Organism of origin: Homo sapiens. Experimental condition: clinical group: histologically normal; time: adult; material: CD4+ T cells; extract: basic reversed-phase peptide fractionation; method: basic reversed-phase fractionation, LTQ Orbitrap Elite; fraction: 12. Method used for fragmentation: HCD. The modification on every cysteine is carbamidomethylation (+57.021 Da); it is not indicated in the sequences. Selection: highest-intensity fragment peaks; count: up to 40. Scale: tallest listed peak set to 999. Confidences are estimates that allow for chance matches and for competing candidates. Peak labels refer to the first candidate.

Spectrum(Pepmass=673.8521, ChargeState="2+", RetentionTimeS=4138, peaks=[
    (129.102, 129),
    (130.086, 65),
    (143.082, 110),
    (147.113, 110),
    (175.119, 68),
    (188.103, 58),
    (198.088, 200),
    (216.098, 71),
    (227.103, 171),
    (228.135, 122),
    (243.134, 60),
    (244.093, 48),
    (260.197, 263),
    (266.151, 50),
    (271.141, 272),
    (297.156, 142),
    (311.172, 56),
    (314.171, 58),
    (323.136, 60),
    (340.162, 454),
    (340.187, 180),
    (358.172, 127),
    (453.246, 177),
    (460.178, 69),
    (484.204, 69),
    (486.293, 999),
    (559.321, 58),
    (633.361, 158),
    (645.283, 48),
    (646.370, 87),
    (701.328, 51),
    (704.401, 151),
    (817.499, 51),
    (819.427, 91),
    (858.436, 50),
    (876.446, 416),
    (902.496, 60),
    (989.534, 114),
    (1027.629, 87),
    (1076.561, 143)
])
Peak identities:
* 129.102 = y1-H2O
* 130.086 = y1-NH3
* 143.082 = b1
* 147.113 = y1
* 188.103 = int QS-CO
* 198.088 = int QS-H2O
* 216.098 = int QS
* 227.103 = int PE
* 243.134 = int EL
* 244.093 = int GDA
* 260.197 = y2
* 271.141 = b2
* 340.162 = b3-H2O
* 340.187 = int PEL
* 358.172 = b3
* 453.246 = b4-H2O
* 486.293 = y4
* 633.361 = y5
* 704.401 = y6
* 819.427 = y7
* 858.436 = y8-H2O
* 876.446 = y8
* 989.534 = y9
* 1076.561 = y10
Top candidate: [+43.0058]-VQSLGDAFPELK
P(correct): 99%
Runners-up: none found
Modifications: carbamylation on the N-terminus
Calculated monoisotopic mass: 1345.6878 Da
Mass error: +1.4 ppm
Intensity explained: 80%
Source protein: Alanine--tRNA ligase, cytoplasmic (AARS1, P49588)
Precursor neutral mass: 1345.690 Da
Residues the ladder does not order: P9-E10